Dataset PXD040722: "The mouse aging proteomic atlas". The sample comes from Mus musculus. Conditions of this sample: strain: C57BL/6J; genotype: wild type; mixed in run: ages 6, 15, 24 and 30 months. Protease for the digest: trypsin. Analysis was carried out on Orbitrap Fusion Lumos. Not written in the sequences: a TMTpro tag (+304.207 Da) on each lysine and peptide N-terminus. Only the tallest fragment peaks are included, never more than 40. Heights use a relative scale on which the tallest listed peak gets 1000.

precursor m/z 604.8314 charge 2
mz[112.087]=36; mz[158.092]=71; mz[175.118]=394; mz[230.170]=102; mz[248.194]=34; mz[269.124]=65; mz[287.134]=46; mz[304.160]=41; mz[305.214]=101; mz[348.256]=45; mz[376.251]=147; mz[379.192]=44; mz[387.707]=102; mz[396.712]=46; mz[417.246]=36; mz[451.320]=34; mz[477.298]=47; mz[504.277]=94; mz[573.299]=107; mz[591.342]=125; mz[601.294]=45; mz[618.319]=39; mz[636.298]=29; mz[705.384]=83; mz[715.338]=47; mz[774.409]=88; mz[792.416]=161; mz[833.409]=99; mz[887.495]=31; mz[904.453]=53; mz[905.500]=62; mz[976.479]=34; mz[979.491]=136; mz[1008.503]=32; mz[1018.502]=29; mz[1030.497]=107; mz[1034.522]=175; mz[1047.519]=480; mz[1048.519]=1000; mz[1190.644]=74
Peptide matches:
#1 ATNNSLER, near certain, 99%
Calculated monoisotopic mass: 1207.6482 Da; Error: +0.1 ppm; Share of listed intensity explained: 41%; From protein: Ubiquitin carboxyl-terminal hydrolase 5 (Usp5, P56399)
Peak identities:
Imm-R-NH3 112.087
y(1)-NH3 158.092
y(1) 175.118
y(2)-NH3 287.134
y(2) 304.160
cleaved tag 305.214
a(1) 348.256
b(1) 376.251
y(3) 417.246
b(2) 477.298
y(4) 504.277
b(3) 591.342
y(5)-NH3 601.294
y(5) 618.319
b(4) 705.384
y(6)-NH3 715.338
b(5)-H2O 774.409
b(5) 792.416
y(7) 833.409
b(6)-H2O 887.495
b(6) 905.500